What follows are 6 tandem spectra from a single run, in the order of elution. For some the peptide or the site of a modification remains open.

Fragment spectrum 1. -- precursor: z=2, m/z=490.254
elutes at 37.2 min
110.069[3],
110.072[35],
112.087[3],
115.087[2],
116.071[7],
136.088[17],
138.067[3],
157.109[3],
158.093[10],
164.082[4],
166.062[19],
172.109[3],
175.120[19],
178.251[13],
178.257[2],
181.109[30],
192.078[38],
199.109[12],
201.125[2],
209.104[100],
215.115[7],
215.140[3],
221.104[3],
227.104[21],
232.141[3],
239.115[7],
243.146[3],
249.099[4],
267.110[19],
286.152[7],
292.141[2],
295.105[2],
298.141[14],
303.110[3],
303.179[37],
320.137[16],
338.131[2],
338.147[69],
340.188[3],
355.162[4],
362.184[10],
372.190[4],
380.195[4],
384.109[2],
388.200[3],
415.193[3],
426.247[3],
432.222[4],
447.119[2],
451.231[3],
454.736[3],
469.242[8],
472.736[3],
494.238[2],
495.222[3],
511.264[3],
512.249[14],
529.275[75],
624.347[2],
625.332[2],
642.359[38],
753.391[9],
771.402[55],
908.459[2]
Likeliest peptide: AHEIPEAGR
Certainty: very high, 99%
Lower-ranked matches: none found
Source protein: DNA gyrase subunit A (gyrA, B8FXX1); Position in protein: 572-580; Organism: Desulfitobacterium hafniense
Fragment matches:
110.069[3] (?),
110.072[35] (imm. H),
112.087[3] (imm. R-NH3),
115.087[2] (?),
116.071[7] (?),
136.088[17] (?),
138.067[3] (?),
157.109[3] (y1-H2O),
158.093[10] (y1-NH3),
164.082[4] (?),
166.062[19] (?),
172.109[3] (?),
175.120[19] (y1),
178.251[13] (?),
178.257[2] (?),
181.109[30] (a2),
192.078[38] (?),
199.109[12] (int. PE-CO),
201.125[2] (?),
209.104[100] (b2),
215.115[7] (y2-NH3),
215.140[3] (?),
221.104[3] (?),
227.104[21] (int. PE),
232.141[3] (y2),
239.115[7] (int. HE-CO),
243.146[3] (?),
249.099[4] (int. HE-H2O),
267.110[19] (int. HE),
286.152[7] (y3-NH3),
292.141[2] (?),
295.105[2] (?),
298.141[14] (int. PEA),
303.110[3] (?),
303.179[37] (y3),
320.137[16] (b3-H2O),
338.131[2] (?),
338.147[69] (b3),
340.188[3] (int. EIP),
355.162[4] (int. PEAG),
362.184[10] (int. HEI-H2O),
372.190[4] (?),
380.195[4] (int. HEI),
384.109[2] (?),
388.200[3] (?),
415.193[3] (y4-NH3),
426.247[3] (?),
432.222[4] (y4),
447.119[2] (?),
451.231[3] (b4),
454.736[3] (y8²⁺),
469.242[8] (?),
472.736[3] (?),
494.238[2] (?),
495.222[3] (?),
511.264[3] (y5-H2O),
512.249[14] (y5-NH3),
529.275[75] (y5),
624.347[2] (y6-H2O),
625.332[2] (y6-NH3),
642.359[38] (y6),
753.391[9] (y7-H2O),
771.402[55] (y7),
908.459[2] (y8)

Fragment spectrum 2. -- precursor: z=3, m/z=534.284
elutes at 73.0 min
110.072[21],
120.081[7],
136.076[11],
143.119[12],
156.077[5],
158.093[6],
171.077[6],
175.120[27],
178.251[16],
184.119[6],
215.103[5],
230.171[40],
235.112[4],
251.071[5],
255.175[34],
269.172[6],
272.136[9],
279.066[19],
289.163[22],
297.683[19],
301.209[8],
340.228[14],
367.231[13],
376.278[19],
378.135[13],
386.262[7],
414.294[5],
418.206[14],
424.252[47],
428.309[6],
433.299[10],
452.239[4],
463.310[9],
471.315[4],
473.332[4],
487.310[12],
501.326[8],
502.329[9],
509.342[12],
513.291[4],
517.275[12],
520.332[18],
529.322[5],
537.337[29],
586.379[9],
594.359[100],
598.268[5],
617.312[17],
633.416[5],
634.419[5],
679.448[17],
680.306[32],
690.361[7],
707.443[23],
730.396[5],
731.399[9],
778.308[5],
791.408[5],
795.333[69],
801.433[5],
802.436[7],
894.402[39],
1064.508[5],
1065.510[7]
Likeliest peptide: [TMT6plex]-HGIGIVDM[Dioxidation]VENR
Certainty: high, 90%
Lower-ranked matches: none found
Source protein: Argininosuccinate synthase (argG, B8FWX2); Position in protein: 250-261; Organism: Desulfitobacterium hafniense
Fragment matches:
110.072[21] (imm. H),
120.081[7] (?),
136.076[11] (?),
143.119[12] (?),
156.077[5] (?),
158.093[6] (y1-NH3),
171.077[6] (?),
175.120[27] (y1),
178.251[16] (?),
184.119[6] (b1²⁺),
215.103[5] (int. VD),
230.171[40] (whole tag),
235.112[4] (?),
251.071[5] (int. DM[Dioxidation]-CO),
255.175[34] (?),
269.172[6] (b3²⁺),
272.136[9] (y2-NH3),
279.066[19] (int. DM[Dioxidation]),
289.163[22] (y2),
297.683[19] (b4²⁺),
301.209[8] (?),
340.228[14] (?),
367.231[13] (b1),
376.278[19] (?),
378.135[13] (int. VDM[Dioxidation]),
386.262[7] (?),
414.294[5] (?),
418.206[14] (y3),
424.252[47] (b2),
428.309[6] (?),
433.299[10] (?),
452.239[4] (?),
463.310[9] (?),
471.315[4] (?),
473.332[4] (?),
487.310[12] (?),
501.326[8] (?),
502.329[9] (?),
509.342[12] (a3),
513.291[4] (?),
517.275[12] (y4),
520.332[18] (?),
529.322[5] (?),
537.337[29] (b3),
586.379[9] (?),
594.359[100] (b4),
598.268[5] (?),
617.312[17] (?),
633.416[5] (?),
634.419[5] (?),
679.448[17] (a5),
680.306[32] (y5),
690.361[7] (?),
707.443[23] (b5),
730.396[5] (?),
731.399[9] (?),
778.308[5] (y6-NH3),
791.408[5] (?),
795.333[69] (y6),
801.433[5] (?),
802.436[7] (?),
894.402[39] (y7),
1064.508[5] (y9),
1065.510[7] (?)

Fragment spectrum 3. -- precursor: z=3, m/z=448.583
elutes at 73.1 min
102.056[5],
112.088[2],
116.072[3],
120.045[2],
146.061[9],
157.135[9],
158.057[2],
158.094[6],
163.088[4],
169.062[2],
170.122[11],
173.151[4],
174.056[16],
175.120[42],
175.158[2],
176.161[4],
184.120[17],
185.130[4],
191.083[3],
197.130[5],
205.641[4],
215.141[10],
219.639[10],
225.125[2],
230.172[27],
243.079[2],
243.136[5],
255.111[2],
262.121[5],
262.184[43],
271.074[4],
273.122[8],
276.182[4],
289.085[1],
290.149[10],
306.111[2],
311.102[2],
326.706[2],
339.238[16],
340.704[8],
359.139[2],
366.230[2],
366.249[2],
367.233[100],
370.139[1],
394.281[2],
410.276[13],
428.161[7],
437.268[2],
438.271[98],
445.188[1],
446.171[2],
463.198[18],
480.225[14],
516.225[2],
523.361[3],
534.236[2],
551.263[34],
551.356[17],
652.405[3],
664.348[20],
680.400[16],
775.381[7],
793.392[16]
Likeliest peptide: [TMT6plex]-HAIELAW[Trp->Kynurenin]DR
Certainty: high, 90%
Lower-ranked matches: none found
Source protein: Stage 0 sporulation protein A homolog (Dhaf_3481, B8FQ38); Position in protein: 224-232; Organism: Desulfitobacterium hafniense
Fragment matches:
102.056[5] (imm. E),
112.088[2] (imm. R-NH3),
116.072[3] (?),
120.045[2] (?),
146.061[9] (?),
157.135[9] (int. AI-CO),
158.057[2] (?),
158.094[6] (y1-NH3),
163.088[4] (?),
169.062[2] (?),
170.122[11] (?),
173.151[4] (?),
174.056[16] (?),
175.120[42] (y1),
175.158[2] (?),
176.161[4] (?),
184.120[17] (b1²⁺),
185.130[4] (int. AI),
191.083[3] (?),
197.130[5] (?),
205.641[4] (?),
215.141[10] (int. IE-CO),
219.639[10] (b2²⁺),
225.125[2] (int. IE-H2O),
230.172[27] (whole tag),
243.079[2] (?),
243.136[5] (int. IE),
255.111[2] (?),
262.121[5] (int. AW[Trp->Kynurenin]),
262.184[43] (?),
271.074[4] (?),
273.122[8] (y2-NH3),
276.182[4] (b3²⁺),
289.085[1] (?),
290.149[10] (y2),
306.111[2] (int. W[Trp->Kynurenin]D),
311.102[2] (?),
326.706[2] (?),
339.238[16] (a1),
340.704[8] (b4²⁺),
359.139[2] (?),
366.230[2] (?),
366.249[2] (?),
367.233[100] (b1),
370.139[1] (?),
394.281[2] (?),
410.276[13] (a2),
428.161[7] (?),
437.268[2] (?),
438.271[98] (b2),
445.188[1] (?),
446.171[2] (?),
463.198[18] (y3-NH3),
480.225[14] (y3),
516.225[2] (?),
523.361[3] (a3),
534.236[2] (y4-NH3),
551.263[34] (y4),
551.356[17] (b3),
652.405[3] (a4),
664.348[20] (y5),
680.400[16] (b4),
775.381[7] (y6-H2O),
793.392[16] (y6)

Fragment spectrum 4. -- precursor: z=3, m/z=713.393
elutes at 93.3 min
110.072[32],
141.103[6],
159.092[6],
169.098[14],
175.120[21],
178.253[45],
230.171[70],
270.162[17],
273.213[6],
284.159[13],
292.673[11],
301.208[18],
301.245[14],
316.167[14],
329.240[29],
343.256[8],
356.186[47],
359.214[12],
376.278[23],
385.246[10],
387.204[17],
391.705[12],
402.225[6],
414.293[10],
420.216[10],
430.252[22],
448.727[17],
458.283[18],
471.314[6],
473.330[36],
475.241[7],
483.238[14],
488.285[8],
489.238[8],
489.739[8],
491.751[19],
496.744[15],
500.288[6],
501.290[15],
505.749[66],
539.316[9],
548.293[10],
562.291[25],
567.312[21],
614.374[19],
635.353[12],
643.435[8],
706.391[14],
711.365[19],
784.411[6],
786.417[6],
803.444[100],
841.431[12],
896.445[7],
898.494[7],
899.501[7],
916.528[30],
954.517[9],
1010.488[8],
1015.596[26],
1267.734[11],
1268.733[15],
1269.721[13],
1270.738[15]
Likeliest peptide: unidentified

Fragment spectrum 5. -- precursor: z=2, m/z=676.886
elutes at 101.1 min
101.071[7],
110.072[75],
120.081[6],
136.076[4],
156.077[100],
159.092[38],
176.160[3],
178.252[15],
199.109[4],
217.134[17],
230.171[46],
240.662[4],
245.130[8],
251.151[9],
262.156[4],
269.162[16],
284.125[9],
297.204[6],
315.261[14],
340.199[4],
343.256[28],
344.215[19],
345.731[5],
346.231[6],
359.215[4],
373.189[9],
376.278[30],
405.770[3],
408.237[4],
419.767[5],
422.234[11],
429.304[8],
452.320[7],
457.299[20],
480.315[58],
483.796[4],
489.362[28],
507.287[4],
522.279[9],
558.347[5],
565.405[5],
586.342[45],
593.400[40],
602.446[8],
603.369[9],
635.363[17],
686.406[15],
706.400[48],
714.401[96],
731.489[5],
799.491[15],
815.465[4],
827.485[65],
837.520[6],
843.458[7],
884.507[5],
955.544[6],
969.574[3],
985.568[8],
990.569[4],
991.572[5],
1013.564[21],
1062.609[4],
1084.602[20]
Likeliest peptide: [TMT6plex]-NIEQIWALH
Certainty: very high, 99%
Lower-ranked matches: none found
Source protein: PhoH family protein (Dhaf_3602, B8FQT2); Position in protein: 225-233; Organism: Desulfitobacterium hafniense
Fragment matches:
101.071[7] (imm. Q),
110.072[75] (imm. H),
120.081[6] (?),
136.076[4] (?),
156.077[100] (y1),
159.092[38] (imm. W),
176.160[3] (?),
178.252[15] (?),
199.109[4] (?),
217.134[17] (?),
230.171[46] (whole tag),
240.662[4] (?),
245.130[8] (?),
251.151[9] (y2-H2O),
262.156[4] (?),
269.162[16] (y2),
284.125[9] (?),
297.204[6] (?),
315.261[14] (?),
340.199[4] (y3),
343.256[28] (?),
344.215[19] (b1),
345.731[5] (?),
346.231[6] (?),
359.215[4] (?),
373.189[9] (?),
376.278[30] (?),
405.770[3] (?),
408.237[4] (?),
419.767[5] (?),
422.234[11] (?),
429.304[8] (a2),
452.320[7] (?),
457.299[20] (b2),
480.315[58] (?),
483.796[4] (?),
489.362[28] (?),
507.287[4] (?),
522.279[9] (?),
558.347[5] (a3),
565.405[5] (?),
586.342[45] (b3),
593.400[40] (?),
602.446[8] (?),
603.369[9] (?),
635.363[17] (?),
686.406[15] (a4),
706.400[48] (?),
714.401[96] (b4),
731.489[5] (?),
799.491[15] (a5),
815.465[4] (?),
827.485[65] (b5),
837.520[6] (?),
843.458[7] (?),
884.507[5] (?),
955.544[6] (?),
969.574[3] (?),
985.568[8] (a6),
990.569[4] (?),
991.572[5] (?),
1013.564[21] (b6),
1062.609[4] (?),
1084.602[20] (b7)

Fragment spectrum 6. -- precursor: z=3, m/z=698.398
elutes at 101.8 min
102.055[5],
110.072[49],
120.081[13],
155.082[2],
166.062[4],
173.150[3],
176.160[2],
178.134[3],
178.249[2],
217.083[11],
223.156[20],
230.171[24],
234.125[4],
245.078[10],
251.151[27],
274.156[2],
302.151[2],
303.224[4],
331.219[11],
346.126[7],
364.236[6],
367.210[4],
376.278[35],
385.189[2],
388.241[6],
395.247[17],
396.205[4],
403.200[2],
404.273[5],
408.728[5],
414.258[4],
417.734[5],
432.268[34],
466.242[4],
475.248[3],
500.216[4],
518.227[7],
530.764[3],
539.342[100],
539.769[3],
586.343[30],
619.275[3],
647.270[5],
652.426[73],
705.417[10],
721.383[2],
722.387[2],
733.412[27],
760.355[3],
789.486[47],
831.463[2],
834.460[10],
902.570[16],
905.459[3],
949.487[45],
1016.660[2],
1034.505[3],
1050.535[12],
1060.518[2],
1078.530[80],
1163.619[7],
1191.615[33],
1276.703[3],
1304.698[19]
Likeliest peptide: [TMT6plex]-TTPGFTDEIIHLYK[TMT6plex]
Certainty: very high, 99%
Lower-ranked matches: none found
Source protein: NUDIX hydrolase (Dhaf_3464, B8FQ21); Position in protein: 124-137; Organism: Desulfitobacterium hafniense
Fragment matches:
102.055[5] (imm. E),
110.072[49] (imm. H),
120.081[13] (imm. F),
155.082[2] (int. PG),
166.062[4] (?),
173.150[3] (?),
176.160[2] (?),
178.134[3] (?),
178.249[2] (?),
217.083[11] (int. TD),
223.156[20] (int. IH-CO),
230.171[24] (whole tag),
234.125[4] (?),
245.078[10] (int. DE),
251.151[27] (int. IH),
274.156[2] (?),
302.151[2] (int. PGF),
303.224[4] (a1),
331.219[11] (b1),
346.126[7] (int. TDE),
364.236[6] (int. IIH),
367.210[4] (?),
376.278[35] (y1),
385.189[2] (?),
388.241[6] (?),
395.247[17] (y4²⁺),
396.205[4] (?),
403.200[2] (int. TPGF),
404.273[5] (a2),
408.728[5] (?),
414.258[4] (b2-H2O),
417.734[5] (?),
432.268[34] (b2),
466.242[4] (?),
475.248[3] (?),
500.216[4] (?),
518.227[7] (int. PGFTD),
530.764[3] (?),
539.342[100] (y2),
539.769[3] (?),
586.343[30] (b4),
619.275[3] (?),
647.270[5] (int. PGFTDE),
652.426[73] (y3),
705.417[10] (a5),
721.383[2] (b11²⁺),
722.387[2] (?),
733.412[27] (b5),
760.355[3] (?),
789.486[47] (y4),
831.463[2] (y12²⁺),
834.460[10] (b6),
902.570[16] (y5),
905.459[3] (?),
949.487[45] (b7),
1016.660[2] (?),
1034.505[3] (?),
1050.535[12] (a8),
1060.518[2] (b8-H2O),
1078.530[80] (b8),
1163.619[7] (a9),
1191.615[33] (b9),
1276.703[3] (a10),
1304.698[19] (b10)

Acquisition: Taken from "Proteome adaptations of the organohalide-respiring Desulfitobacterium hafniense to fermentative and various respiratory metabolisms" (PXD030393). In terms of species, the sample is from Desulfitobacterium hafniense DCB-2. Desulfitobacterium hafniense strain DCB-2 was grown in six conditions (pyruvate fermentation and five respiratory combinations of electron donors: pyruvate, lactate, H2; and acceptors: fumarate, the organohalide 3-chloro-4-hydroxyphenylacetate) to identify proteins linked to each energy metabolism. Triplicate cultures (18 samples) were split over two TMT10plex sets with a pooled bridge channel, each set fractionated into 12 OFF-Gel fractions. Experimental condition: strain: DCB-2; material: cells; extract: OFF-Gel peptide fraction; fraction: 05. Digestion protease: trypsin. Acquired on Orbitrap Fusion Lumos with HCD.